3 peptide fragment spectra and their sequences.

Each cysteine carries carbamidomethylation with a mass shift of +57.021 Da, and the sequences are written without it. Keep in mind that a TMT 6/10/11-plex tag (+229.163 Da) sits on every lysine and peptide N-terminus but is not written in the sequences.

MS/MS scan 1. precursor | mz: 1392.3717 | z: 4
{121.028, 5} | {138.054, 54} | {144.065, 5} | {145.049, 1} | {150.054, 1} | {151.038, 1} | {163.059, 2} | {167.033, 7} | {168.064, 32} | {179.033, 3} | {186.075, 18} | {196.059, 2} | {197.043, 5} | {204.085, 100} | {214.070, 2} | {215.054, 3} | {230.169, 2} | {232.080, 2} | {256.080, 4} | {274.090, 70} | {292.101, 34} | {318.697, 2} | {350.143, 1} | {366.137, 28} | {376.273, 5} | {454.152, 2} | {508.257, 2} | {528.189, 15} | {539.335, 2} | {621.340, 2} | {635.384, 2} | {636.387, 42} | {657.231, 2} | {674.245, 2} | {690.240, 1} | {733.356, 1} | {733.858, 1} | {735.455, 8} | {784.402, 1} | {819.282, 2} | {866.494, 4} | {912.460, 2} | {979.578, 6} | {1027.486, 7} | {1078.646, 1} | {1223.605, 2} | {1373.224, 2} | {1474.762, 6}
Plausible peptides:
1. YDIYQDPVN[Glycan:HexNAc4Hex7NeuAc3]QTTVLMVPYK isolated at M+1: 90%
Peak labels:
138.05,ox HexNAc fragment
144.07,ox HexNAc fragment
168.06,ox HexNAc-2H2O
186.08,ox HexNAc-H2O
204.09,ox HexNAc
230.17,cleaved tag
274.09,ox NeuAc-H2O
292.10,ox NeuAc
318.70,y_3 2+
366.14,ox HexHexNAc
376.27,y_1
508.26,b_2
528.19,ox Hex2HexNAc
539.34,y_2
621.34,b_3
636.39,y_3
657.23,ox HexHexNAcNeuAc
735.46,y_4
784.40,b_4
866.49,y_5
912.46,b_5
979.58,y_6
1027.49,b_6
1078.65,y_7
1223.61,b_8
1373.22,Y0 2+
1474.76,Y1 2+

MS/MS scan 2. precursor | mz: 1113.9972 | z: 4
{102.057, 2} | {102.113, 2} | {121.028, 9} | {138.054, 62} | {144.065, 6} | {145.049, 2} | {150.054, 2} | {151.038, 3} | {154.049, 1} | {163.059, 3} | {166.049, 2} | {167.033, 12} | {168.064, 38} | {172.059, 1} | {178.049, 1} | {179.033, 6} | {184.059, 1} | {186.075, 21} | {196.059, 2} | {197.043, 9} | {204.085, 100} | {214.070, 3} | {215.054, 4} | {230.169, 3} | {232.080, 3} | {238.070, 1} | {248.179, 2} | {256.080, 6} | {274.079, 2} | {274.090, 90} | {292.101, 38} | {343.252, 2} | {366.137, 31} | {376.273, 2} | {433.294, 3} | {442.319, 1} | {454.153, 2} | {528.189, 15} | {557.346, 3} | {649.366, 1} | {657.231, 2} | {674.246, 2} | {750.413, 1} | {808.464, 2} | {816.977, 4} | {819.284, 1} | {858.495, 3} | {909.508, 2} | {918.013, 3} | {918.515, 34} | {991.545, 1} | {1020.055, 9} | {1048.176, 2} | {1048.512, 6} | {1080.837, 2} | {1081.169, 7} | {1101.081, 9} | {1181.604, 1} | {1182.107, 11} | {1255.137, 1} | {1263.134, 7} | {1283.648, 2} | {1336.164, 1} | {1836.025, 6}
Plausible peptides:
1. IVDVNLTSEGK carrying about 2820 Da of N-glycan of unsettled composition: 90%
Peak labels:
138.05,ox HexNAc fragment
144.07,ox HexNAc fragment
168.06,ox HexNAc-2H2O
186.08,ox HexNAc-H2O
204.09,ox HexNAc
230.17,cleaved tag
274.09,ox NeuAc-H2O
292.10,ox NeuAc
343.25,b_1
366.14,ox HexHexNAc
376.27,y_1
433.29,y_2
442.32,b_2
528.19,ox Hex2HexNAc
557.35,b_3
649.37,y_4
657.23,ox HexHexNAcNeuAc
750.41,y_5
816.98,Y0 2+
918.52,Y1 2+
1020.06,Y2 2+
1101.08,Y3 2+
1182.11,Y4 2+
1263.13,Y5 2+
1836.03,Y1

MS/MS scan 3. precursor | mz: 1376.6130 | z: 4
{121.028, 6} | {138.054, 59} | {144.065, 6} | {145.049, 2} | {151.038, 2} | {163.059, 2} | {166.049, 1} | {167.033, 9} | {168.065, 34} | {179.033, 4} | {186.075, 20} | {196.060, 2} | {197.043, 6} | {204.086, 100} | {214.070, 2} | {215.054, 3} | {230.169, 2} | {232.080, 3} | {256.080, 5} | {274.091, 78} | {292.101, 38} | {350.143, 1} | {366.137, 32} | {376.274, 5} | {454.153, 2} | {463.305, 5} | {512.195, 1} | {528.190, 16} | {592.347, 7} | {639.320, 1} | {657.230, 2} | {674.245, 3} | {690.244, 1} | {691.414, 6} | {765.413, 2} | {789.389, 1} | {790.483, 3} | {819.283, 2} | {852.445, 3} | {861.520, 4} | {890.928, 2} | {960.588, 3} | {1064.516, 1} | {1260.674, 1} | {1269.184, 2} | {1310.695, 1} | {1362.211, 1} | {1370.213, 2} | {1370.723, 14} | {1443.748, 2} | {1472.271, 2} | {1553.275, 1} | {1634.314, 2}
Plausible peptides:
1. LYCVSPDN[Glycan:HexNAc4Hex7Fuc1NeuAc3]VSNVVAVVESK: 90%
Peak labels:
138.05,ox HexNAc fragment
144.07,ox HexNAc fragment
168.07,ox HexNAc-2H2O
186.08,ox HexNAc-H2O
204.09,ox HexNAc
230.17,cleaved tag
274.09,ox NeuAc-H2O
292.10,ox NeuAc
366.14,ox HexHexNAc
376.27,y_1
463.31,y_2
512.20,ox HexHexNAcFuc
528.19,ox Hex2HexNAc
592.35,y_3
657.23,ox HexHexNAcNeuAc
691.41,y_4
765.41,b_4
790.48,y_5
852.45,b_5
861.52,y_6
960.59,y_7
1064.52,b_7
1269.18,Y0 2+
1370.72,Y1 2+
1443.75,Y1+Fuc 2+
1472.27,Y2 2+
1553.28,Y3 2+
1634.31,Y4 2+

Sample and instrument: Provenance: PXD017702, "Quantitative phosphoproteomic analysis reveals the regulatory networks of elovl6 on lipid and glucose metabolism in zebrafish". This sample is of Danio rerio origin. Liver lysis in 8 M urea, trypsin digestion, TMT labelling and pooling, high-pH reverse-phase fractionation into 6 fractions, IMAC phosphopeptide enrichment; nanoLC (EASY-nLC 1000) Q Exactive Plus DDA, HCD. Proteolysis was carried out with trypsin. MS instrument: Q Exactive Plus | fragmentation: HCD.